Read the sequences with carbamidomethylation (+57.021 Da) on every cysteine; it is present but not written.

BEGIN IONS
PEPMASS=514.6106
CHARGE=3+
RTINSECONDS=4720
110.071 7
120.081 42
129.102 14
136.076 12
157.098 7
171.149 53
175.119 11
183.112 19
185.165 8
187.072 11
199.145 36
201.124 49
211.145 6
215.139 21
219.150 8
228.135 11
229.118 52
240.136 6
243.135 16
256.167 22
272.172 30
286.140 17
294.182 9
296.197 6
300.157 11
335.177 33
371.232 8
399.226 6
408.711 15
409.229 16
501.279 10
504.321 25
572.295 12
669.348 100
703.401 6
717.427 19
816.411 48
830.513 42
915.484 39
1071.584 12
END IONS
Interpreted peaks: 110.071: immonium H, 120.081: immonium F, 129.102: internal GV-CO, 136.076: immonium Y, 157.098: internal GV, 171.149: internal VV-CO, 175.119: y1, 187.072: internal EG, 199.145: internal VV, 201.124: a2, 215.139: internal LE-CO, 229.118: b2, 243.135: internal LE, 256.167: internal GVV, 272.172: y2, 286.140: internal EGV, 300.157: internal LEG, 335.177: y5++, 399.226: internal LEGV, 408.711: y6++, 409.229: y3, 572.295: y4, 669.348: y5, 816.411: y6, 915.484: y7, 1071.584: y9
Sequence: LDLEGVVFPYHPR
Chance of being right: 0.99
Other contenders: none
Modifications: none | Formula: C73H108N18O19 | Error: +4.0 ppm | Intensity explained: 79% | Bond coverage: 9 of 12 | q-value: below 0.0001 | Protein: Hyaluronan and proteoglycan link protein 4 (Hapln4, Q80WM4) | Precursor neutral mass: 1540.810 Da | Order not fixed by the main ion series: L1-D2, L3-E4, G5-V6

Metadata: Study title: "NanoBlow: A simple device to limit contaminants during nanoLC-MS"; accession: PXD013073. The sample was obtained from Mus musculus. Experimental condition: material: brain tryptic digest; dose: 100 ng peptide injected. Proteolysis was carried out with trypsin. The fragmentation method was HCD, and the measurements were made on Q Exactive.